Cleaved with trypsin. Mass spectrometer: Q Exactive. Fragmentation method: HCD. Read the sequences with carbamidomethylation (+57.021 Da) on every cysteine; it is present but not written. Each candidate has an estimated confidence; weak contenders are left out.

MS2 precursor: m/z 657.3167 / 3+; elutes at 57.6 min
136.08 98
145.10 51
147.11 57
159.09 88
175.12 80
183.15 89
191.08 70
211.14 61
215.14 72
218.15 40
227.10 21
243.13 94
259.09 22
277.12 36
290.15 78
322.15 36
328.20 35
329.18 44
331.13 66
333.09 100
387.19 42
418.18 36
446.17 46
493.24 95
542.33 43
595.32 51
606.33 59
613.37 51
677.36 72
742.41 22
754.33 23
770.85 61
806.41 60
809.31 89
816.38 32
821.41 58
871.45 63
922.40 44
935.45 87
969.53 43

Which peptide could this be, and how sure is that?
* CDGLSFEILEEALM[Oxidation]QAK (prob. 0.99)

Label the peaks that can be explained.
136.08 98 none
145.10 51 none
147.11 57 y1+
159.09 88 none
175.12 80 none
183.15 89 none
191.08 70 none
211.14 61 none
215.14 72 none
218.15 40 y2+
227.10 21 none
243.13 94 none
259.09 22 none
277.12 36 none
290.15 78 none
322.15 36 none
328.20 35 y3-H2O+
329.18 44 y3-NH3+
331.13 66 none
333.09 100 b3+
387.19 42 none
418.18 36 a4+
446.17 46 b4+
493.24 95 y4+
542.33 43 y5-CH4SO+
595.32 51 none
606.33 59 y5+
613.37 51 y6-CH4SO+
677.36 72 y6+
742.41 22 y7-CH4SO+
754.33 23 none
770.85 61 none
806.41 60 y7+
809.31 89 b7+
816.38 32 none
821.41 58 none
871.45 63 y8-CH4SO+
922.40 44 b8+
935.45 87 y8+
969.53 43 none

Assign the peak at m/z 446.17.
m/z 446.17 is identified as b4+, representing the first 4 residues (CDGL), charge 1+.

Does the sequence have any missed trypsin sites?
Zero.